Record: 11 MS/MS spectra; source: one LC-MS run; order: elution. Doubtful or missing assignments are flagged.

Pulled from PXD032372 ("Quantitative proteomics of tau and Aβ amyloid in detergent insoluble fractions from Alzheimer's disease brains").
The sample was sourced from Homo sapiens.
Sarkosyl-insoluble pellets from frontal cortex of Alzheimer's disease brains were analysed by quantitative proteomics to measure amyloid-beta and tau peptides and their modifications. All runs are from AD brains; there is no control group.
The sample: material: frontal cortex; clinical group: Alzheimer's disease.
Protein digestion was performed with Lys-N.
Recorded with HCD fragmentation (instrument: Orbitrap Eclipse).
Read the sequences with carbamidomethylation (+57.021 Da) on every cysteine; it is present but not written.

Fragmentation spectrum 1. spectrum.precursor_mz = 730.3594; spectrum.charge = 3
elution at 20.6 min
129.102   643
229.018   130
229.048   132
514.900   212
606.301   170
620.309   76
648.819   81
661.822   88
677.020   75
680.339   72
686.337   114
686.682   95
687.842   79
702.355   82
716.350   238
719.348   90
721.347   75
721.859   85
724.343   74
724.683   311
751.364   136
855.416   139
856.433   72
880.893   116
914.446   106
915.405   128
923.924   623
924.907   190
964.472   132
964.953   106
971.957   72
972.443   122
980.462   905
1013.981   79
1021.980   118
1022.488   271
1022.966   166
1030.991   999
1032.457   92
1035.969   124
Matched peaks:
751.364 y12++
923.924 y15++
980.462 y16++
1030.991 y17++
964.472 b16++
915.405 y15-NH3++
971.957 y16-NH3++
1021.980 y17-H2O++
1022.488 y17-NH3++
724.343 parent-H2O+++
724.683 parent-NH3+++
Match: KTLSEETRQHQARAQYQD
Conf.: 90%
Modified residues: none
Precursor neutral mass: 2188.056 Da
Stretches of unproven order: S4-E6, T7-Y16, Q17-D18

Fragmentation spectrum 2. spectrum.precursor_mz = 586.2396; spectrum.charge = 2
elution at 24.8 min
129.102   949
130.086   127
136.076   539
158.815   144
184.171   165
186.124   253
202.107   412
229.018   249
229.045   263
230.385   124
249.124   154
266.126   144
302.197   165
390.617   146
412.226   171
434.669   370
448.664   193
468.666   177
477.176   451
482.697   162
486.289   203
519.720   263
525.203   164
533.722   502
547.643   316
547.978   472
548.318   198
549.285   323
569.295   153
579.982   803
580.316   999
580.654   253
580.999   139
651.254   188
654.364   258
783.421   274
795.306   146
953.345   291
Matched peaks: none
Match: none found
Precursor neutral mass: 1170.465 Da

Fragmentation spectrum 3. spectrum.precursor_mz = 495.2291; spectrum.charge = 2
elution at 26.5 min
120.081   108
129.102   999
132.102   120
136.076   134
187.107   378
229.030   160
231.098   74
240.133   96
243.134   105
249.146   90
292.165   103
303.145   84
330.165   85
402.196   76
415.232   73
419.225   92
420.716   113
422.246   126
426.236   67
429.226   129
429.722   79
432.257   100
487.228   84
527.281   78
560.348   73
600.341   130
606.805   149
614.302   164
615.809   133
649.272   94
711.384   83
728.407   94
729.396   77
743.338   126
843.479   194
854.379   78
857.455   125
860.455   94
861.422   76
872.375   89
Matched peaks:
303.145 y2
487.228 y4
240.133 b2-H2O
120.081 F immonium
Match: KENMPSHF
Conf.: 60%
Close rivals: other, 40%
Precursor neutral mass: 988.444 Da
Further peaks fit a co-eluting peptide: KSADCSVEEEPWKREK/4 at m/z 495.24, with b4 402.196, y3 432.257, y4 560.348, y6 843.479

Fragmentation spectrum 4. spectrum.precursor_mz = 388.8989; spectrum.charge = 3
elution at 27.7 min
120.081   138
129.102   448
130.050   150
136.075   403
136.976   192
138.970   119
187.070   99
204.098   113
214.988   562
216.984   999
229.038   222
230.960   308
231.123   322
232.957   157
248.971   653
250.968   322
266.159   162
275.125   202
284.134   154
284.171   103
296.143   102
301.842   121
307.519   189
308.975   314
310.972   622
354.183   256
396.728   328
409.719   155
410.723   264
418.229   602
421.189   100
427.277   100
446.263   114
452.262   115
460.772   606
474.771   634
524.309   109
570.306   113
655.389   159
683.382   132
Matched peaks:
266.159 b2
418.229 b7++
474.771 b8++
524.309 b9++
409.719 b7-NH3++
Match: KHLDGRQIVV
Conf.: 85%
Close rivals: other, 15%
Modified residues: none
Organism: Homo sapiens
Precursor neutral mass: 1163.675 Da
Stretches of unproven order: K1-H2, L3-Q7

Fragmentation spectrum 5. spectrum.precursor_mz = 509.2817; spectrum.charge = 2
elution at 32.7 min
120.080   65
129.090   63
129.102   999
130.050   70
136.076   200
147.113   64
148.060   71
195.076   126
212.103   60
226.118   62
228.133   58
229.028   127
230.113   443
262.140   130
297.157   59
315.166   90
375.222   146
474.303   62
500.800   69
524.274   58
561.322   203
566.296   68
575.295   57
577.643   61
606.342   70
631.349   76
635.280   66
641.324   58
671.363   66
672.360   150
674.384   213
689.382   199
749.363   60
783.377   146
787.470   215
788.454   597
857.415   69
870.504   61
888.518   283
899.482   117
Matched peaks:
147.113 y1
262.140 y2
375.222 y3
689.382 y6
888.518 y8
129.102 y1-H2O
672.360 y6-NH3
870.504 y8-H2O
Match: EKAVQSLDK
Conf.: 80%
Close rivals: other, 20%
Precursor neutral mass: 1016.549 Da

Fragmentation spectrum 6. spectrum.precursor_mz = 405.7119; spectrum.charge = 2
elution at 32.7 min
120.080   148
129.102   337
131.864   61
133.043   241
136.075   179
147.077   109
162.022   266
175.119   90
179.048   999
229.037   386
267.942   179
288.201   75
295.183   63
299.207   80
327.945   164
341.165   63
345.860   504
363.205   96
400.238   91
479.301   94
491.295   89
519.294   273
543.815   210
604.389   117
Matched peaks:
179.048 y1
299.207 b3
519.294 b5
491.295 a5
133.043 C(cam) immonium
136.075 Y immonium
Match: KAVGYIC
Conf.: 75%
Close rivals: other, 25%
Precursor neutral mass: 809.409 Da

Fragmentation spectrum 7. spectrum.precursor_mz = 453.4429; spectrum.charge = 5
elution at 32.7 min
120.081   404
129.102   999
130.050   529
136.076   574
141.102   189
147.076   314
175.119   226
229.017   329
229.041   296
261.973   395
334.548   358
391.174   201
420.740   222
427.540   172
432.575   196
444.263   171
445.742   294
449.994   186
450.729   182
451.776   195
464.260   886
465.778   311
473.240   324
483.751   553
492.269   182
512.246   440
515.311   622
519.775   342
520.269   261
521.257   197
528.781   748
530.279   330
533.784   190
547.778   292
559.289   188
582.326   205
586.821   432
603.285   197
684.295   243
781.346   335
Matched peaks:
175.119 y1
420.740 y7++
464.260 y8++
528.781 y9++
483.751 b9++
547.778 b10++
519.775 y9-H2O++
520.269 y9-NH3++
Match: KLHQLSGSDQLESTAHSRIR
Conf.: 90%
Modified residues: none
Organism: Homo sapiens
Precursor neutral mass: 2262.178 Da
Stretches of unproven order: K1-D9, T14-I19

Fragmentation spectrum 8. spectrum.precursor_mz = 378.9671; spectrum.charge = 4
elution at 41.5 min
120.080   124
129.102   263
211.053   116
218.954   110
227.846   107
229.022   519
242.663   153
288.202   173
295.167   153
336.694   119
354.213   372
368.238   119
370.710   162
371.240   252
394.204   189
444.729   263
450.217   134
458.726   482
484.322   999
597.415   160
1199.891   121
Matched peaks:
394.204 y6++
458.726 y7++
129.102 b2++
484.322 b4
242.663 b4++
597.415 b5
120.080 F immonium
Match: KKVQLEHLEFLE
Conf.: 80%
Close rivals: other, 20%
Precursor neutral mass: 1511.839 Da

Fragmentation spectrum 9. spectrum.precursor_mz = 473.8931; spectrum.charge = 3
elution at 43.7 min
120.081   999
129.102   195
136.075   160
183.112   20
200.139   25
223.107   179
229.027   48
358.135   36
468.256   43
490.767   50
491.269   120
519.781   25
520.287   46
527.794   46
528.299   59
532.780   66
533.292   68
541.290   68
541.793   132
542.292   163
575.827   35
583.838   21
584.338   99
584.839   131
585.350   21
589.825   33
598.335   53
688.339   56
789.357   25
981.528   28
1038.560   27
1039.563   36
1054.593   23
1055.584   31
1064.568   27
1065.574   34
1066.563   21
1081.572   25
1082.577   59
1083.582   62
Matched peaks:
358.135 y3
789.357 y7
468.256 b5
688.339 b7
120.081 F immonium
136.075 Y immonium
Match: KGPQGYGFNLHSD
Conf.: 90%
Modified residues: none
Organism: Homo sapiens
Precursor neutral mass: 1418.657 Da
Stretches of unproven order: K1-G5, F8-L10, H11-D13

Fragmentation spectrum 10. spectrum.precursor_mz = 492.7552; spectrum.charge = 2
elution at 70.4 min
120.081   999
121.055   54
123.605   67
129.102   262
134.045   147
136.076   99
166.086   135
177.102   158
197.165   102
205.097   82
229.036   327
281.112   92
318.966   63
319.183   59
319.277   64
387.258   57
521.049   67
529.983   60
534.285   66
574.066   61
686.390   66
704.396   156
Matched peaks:
134.045 y1
281.112 y2
534.285 b4
704.396 b6
686.390 b6-H2O
177.102 internal GF-CO
205.097 internal GF
120.081 F immonium
136.076 Y immonium
Match: KYIEIGFD
Conf.: 80%
Close rivals: other, 20%
Precursor neutral mass: 983.496 Da

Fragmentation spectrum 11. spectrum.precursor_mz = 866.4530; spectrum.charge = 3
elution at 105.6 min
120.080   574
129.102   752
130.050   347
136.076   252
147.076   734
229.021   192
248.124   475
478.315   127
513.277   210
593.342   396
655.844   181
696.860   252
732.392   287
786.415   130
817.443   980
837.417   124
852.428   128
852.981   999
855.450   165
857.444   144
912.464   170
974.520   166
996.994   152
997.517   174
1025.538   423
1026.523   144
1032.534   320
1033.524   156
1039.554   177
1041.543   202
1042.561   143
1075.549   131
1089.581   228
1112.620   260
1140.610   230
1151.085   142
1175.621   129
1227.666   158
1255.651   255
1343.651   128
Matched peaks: none
Match: none found
Precursor neutral mass: 2596.337 Da